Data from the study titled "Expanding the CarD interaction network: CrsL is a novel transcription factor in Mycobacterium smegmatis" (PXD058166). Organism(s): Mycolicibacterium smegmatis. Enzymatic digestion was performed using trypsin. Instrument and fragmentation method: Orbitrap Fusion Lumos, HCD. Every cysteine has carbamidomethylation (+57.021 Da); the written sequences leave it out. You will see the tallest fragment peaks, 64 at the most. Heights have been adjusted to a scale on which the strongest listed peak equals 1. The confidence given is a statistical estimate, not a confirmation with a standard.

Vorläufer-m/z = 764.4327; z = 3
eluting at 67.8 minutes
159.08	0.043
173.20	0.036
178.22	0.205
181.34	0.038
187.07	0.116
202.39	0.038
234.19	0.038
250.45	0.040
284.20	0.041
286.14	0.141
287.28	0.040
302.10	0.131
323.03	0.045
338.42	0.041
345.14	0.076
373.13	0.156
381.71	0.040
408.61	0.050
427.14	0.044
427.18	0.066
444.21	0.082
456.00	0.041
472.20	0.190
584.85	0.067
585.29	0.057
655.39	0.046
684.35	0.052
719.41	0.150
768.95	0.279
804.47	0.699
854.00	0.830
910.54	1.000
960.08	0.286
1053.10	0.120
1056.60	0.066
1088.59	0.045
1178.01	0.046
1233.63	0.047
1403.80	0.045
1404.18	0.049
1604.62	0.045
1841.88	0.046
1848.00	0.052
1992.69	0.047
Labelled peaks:
- 159.08: a2
- 187.07: b2
- 284.20: int(AVL)
- 286.14: int(DAV)
- 302.10: b3
- 345.14: a4
- 373.13: b4
- 444.21: a5
- 472.20: b5
- 585.29: b6
- 655.39: y14²⁺
- 684.35: b7
- 719.41: y15²⁺
- 768.95: y16²⁺
- 804.47: y17²⁺
- 854.00: y18²⁺
- 910.54: y19²⁺
- 960.08: y20²⁺
- 1053.10: y22²⁺
Likeliest peptide: GEDAVLVAVQAALAGRPGVLTGAR, probable
Molecular formula: C99H171N31O31
Calculated monoisotopic mass: 2290.2757 Da
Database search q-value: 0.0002
Source protein: Decaprenylphosphoryl-5-phosphoribose phosphatase (MSMEG_6402, A0R627)
Protein positions: 7-30
Species: Mycolicibacterium smegmatis
Precursor neutral mass: 2290.276 Da
Order not shown by the fragments: G1-E2, A11-R24